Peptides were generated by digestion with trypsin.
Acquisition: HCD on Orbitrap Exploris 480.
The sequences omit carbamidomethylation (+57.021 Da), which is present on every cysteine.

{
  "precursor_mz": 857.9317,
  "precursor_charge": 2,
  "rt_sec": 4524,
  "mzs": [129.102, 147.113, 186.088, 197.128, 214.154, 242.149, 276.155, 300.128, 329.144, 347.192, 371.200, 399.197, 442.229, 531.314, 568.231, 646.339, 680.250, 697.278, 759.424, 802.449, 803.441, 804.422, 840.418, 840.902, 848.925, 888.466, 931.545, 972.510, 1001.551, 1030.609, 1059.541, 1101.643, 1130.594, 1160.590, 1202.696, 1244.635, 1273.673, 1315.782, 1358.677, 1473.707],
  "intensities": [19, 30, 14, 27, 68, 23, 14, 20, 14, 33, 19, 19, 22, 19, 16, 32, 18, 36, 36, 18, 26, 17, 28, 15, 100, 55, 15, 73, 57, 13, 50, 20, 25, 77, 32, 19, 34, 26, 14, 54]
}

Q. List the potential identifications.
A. QIDNNELEIDALAEK
Probability: 0.99

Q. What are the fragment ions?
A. {"129.102": "y1-H2O", "147.113": "y1", "214.154": "a2", "242.149": "b2", "276.155": "y2", "347.192": "y3", "531.314": "y5", "568.231": "b5-NH3", "646.339": "y6", "697.278": "b6-NH3", "759.424": "y7", "848.925": "prec-H2O++", "888.466": "y8", "1001.551": "y9", "1130.594": "y10", "1244.635": "y11", "1358.677": "y12", "1473.707": "y13"}
Probably co-isolated: AGAELLTSPAELSNVSR (2+, m/z 857.95): b4 329.144, b5 442.229, y7 804.422, y9 972.510, y10 1059.541, y11 1160.590, y12 1273.673